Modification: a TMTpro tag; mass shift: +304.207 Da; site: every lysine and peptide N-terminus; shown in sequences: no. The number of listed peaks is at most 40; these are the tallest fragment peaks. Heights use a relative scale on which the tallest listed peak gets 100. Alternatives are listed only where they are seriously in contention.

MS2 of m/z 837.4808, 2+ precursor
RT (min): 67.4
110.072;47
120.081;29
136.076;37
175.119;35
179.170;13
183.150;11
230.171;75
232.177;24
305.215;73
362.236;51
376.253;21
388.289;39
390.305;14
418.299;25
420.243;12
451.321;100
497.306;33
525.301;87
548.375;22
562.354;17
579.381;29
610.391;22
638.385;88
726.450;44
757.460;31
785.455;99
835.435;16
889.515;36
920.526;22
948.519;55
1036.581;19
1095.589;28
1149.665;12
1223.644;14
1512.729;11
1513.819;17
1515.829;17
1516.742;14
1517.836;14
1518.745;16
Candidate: GYLFYFQK (probable, 90%)
Monoisotopic mass: 1672.9474 Da
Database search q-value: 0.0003
Observed mass: 1672.947 Da
Fragment annotation:
immonium F: 120.081
immonium Y: 136.076
cleaved tag: 305.215
b1: 362.236
y1: 451.321
a2: 497.306
b2: 525.301
y2-NH3: 562.354
y2: 579.381
a3: 610.391
b3: 638.385
y3: 726.450
a4: 757.460
b4: 785.455
y4: 889.515
a5: 920.526
b5: 948.519
y5: 1036.581
b6: 1095.589
y6: 1149.665
b7: 1223.644

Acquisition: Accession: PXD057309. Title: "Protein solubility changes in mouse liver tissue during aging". The material is from Mus musculus. The study examines how protein solubility changes in mouse liver with age, profiling soluble and insoluble (insolubilome) protein fractions. Liver tissue fractions from mice of different ages were TMT 18-plex labelled, pooled and fractionated, so each run holds all conditions. Sample details: run type: fraction series; material: liver; fraction: 22. Enzyme used for proteolysis: trypsin. Instrument used: Orbitrap Exploris 480. Fragmentation used: HCD.